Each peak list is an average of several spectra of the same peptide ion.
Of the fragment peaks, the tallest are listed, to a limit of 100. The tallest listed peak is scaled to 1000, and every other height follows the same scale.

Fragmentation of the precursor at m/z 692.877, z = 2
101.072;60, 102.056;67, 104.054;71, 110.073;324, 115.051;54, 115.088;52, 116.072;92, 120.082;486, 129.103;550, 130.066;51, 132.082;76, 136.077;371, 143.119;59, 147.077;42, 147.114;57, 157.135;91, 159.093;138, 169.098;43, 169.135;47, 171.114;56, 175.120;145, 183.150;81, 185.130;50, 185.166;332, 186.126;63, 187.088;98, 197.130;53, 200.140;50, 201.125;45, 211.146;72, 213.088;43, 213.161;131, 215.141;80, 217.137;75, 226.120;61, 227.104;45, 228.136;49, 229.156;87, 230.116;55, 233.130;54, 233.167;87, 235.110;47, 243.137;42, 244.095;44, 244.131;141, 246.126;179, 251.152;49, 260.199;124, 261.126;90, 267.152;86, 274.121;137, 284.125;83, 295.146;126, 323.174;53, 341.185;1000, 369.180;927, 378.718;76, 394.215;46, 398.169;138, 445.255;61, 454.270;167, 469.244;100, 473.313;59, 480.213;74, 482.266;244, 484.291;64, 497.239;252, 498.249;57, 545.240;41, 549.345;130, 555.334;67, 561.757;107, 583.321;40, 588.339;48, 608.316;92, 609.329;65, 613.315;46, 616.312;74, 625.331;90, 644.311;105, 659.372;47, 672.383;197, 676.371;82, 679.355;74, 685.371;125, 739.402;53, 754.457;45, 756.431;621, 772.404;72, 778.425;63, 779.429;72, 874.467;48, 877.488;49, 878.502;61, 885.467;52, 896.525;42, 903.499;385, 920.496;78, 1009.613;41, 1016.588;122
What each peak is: y(2) (260.199) | y(4) (473.313) | y(5) (588.339) | y(6) (659.372) | y(7) (756.431) | y(7)²⁺ (378.718) | y(8) (903.499) | y(9) (1016.588) | b(2) (213.088) | b(4) (369.180) | b(5) (482.266) | y(7)-NH3 (739.402) | a(4) (341.185) | a(5) (454.270) | int. PAD (284.125) | int. PADN (398.169) | int. PADNV (497.239) | int. PADNVK (625.331) | imm F (120.082) | int. PADNV 13C (498.249)
Candidate peptides:
* Q(pyro)TGVIFPADNVKL [confident, 99%]
PTMs: cyclisation to pyroglutamate on Q1; Share of listed intensity explained: 41%; Bond coverage: 8 of 12; Order not fixed by the main ion series: Q1-T2, G3-V4, N10-V11, K12-L13

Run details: The sample is from Escherichia coli. For these spectra the fragmentation method was HCD.